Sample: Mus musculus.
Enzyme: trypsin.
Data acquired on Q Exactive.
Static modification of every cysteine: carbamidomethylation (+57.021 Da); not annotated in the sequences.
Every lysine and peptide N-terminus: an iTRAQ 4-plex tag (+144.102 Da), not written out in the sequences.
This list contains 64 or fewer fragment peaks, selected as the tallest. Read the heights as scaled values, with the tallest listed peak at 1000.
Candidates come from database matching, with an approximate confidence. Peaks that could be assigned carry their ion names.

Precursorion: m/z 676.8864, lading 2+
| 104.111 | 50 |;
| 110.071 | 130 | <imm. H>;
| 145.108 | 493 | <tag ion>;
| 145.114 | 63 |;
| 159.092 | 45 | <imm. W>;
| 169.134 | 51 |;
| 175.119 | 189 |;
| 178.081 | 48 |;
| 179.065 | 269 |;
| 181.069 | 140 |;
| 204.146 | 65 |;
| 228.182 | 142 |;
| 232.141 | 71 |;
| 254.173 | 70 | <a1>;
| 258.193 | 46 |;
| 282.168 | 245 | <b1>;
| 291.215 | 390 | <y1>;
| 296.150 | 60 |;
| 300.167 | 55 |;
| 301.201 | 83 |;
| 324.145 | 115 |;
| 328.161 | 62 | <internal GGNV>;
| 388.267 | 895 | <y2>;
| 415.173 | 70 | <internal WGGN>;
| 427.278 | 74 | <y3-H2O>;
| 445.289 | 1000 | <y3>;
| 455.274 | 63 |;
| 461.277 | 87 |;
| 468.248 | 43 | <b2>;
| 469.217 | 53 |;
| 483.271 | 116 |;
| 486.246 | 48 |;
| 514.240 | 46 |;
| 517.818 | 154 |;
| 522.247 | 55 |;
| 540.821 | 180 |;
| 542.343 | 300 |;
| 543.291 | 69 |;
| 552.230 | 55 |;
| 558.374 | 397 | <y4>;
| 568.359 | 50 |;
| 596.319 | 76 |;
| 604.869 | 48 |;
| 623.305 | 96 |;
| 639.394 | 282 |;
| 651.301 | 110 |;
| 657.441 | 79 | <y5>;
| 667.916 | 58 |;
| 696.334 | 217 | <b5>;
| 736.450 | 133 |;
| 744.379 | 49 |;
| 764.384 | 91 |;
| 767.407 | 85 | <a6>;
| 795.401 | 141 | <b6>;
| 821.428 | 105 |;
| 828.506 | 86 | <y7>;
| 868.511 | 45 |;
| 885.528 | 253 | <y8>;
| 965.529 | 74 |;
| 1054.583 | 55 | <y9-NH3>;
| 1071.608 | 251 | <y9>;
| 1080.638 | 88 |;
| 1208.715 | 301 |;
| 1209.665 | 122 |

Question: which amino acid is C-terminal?
Lysine, written K.

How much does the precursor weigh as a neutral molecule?
Mass (neutral) 1351.758 Da, computed as (m/z − 1.00728) × 2.

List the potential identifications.
HWGGNVLGPK
Confidence: near certain
Alternative assignments: -

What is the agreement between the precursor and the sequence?
The calculated m/z comes out at 676.8875, for an error of -1.6 ppm.

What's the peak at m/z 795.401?
At m/z 795.401: b6, corresponding to the first 6 residues (HWGGNV), charge 1+.